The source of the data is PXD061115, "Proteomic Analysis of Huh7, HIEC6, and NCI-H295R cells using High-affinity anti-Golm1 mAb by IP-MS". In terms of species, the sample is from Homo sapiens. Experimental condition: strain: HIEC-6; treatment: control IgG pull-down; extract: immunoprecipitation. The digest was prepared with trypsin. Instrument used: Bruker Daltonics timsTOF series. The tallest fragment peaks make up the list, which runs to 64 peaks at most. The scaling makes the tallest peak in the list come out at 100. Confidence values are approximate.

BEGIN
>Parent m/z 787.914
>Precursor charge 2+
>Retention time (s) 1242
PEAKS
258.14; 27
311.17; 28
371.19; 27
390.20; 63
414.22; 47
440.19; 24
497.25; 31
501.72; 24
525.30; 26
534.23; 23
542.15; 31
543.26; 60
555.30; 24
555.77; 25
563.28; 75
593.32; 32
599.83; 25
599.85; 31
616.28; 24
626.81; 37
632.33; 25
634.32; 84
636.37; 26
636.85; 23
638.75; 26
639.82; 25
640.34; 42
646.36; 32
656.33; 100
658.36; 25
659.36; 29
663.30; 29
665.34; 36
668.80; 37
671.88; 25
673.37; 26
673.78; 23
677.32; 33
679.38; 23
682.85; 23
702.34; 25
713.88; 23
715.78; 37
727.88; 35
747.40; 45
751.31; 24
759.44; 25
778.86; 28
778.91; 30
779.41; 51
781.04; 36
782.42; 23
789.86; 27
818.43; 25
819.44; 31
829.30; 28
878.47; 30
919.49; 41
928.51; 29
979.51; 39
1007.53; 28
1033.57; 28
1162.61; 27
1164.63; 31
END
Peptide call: unassigned
Observed mass: 1573.813 Da